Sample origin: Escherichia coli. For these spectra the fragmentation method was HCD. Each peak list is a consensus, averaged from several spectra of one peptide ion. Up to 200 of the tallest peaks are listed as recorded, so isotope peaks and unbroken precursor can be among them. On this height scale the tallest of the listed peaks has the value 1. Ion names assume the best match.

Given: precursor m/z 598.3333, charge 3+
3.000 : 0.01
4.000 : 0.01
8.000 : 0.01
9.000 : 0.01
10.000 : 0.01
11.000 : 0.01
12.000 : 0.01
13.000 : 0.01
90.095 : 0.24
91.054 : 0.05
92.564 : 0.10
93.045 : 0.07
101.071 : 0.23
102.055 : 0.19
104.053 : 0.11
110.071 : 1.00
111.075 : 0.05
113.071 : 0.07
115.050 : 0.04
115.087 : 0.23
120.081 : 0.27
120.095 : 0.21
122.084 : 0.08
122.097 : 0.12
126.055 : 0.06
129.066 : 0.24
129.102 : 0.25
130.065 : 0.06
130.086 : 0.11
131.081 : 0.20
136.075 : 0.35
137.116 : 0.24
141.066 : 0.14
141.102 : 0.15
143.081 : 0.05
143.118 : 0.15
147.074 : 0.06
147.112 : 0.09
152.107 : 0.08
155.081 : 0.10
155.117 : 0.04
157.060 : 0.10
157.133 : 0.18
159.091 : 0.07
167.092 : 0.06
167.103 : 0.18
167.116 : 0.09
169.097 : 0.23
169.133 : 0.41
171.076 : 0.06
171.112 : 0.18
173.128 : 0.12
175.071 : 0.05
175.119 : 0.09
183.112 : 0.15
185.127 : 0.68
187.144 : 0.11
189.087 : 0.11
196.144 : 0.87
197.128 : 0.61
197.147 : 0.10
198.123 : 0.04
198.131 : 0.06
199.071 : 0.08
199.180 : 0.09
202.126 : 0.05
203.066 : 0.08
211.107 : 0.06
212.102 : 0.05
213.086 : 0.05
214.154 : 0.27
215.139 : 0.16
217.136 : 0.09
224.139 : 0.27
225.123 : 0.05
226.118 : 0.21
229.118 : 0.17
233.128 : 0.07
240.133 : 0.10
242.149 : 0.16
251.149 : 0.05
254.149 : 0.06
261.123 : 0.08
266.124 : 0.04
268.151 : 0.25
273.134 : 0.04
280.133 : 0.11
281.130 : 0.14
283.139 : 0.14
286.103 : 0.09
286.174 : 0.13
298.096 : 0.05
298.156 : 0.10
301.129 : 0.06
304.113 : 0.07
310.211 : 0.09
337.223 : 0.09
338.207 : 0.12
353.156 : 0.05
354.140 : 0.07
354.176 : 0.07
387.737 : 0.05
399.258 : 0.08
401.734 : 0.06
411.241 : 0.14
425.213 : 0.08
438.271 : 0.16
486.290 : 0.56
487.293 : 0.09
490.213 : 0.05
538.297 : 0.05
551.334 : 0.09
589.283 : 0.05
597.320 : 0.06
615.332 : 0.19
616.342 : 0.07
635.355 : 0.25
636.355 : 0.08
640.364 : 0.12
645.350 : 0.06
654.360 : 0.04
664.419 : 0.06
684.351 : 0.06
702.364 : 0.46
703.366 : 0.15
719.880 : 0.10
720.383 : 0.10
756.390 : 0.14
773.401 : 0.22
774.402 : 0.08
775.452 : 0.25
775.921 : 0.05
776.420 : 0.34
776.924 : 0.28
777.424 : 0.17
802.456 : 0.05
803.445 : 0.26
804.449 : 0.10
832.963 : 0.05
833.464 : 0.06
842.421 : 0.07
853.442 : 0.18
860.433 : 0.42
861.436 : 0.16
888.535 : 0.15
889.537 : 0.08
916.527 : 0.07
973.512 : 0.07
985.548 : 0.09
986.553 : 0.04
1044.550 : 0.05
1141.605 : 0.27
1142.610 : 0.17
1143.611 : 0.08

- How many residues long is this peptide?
  16 residues in total.

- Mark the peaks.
  101.071 (a1) | 102.055 (immonium E) | 104.053 (immonium M) | 167.116 (y1-H2O) | 185.127 (y1) | 214.154 (a2) | 224.139 (b2-H2O) | 225.123 (b2-NH3) | 242.149 (b2) | 286.103 (internal SES-H2O) | 286.174 (y2) | 304.113 (internal SES) | 337.223 (b3-H2O) | 338.207 (b3-NH3) | 399.258 (y3) | 401.734 (b7-H2O^2) | 411.241 (internal LMR[Label:13C(6)15N(4)]) | 615.332 (y5) | 616.342 (y5 M+1) | 635.355 (b5-NH3) | 636.355 (b5-NH3 M+1) | 645.350 (b12-H2O^2) | 684.351 (y6-H2O) | 702.364 (y6) | 703.366 (y6 M+1) | 719.880 (y13^2) | 720.383 (y13^2 M+1) | 773.401 (y7) | 774.402 (y7 M+1) | 776.420 (y14^2) | 776.924 (y14^2 M+1) | 777.424 (y14^2 M+2) | 802.456 (b7-H2O) | 803.445 (b7-NH3) | 804.449 (b7-NH3 M+1) | 832.963 (y15^2) | 833.464 (y15^2 M+1) | 842.421 (y8-H2O) | 860.433 (y8) | 861.436 (y8 M+1) | 916.527 (b8-NH3) | 973.512 (y9) | 1044.550 (y10) | 1141.605 (y11) | 1142.610 (y11 M+1) | 1143.611 (y11 M+2)

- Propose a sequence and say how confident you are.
    QLLMR[Label:13C(6)15N(4)]PAISASESITR[Label:13C(6)15N(4)] - 99%

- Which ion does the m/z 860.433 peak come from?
  Assignment for m/z 860.433: y8, i.e. the last 8 residues (SASESITR), charge 1+.

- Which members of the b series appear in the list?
  b2.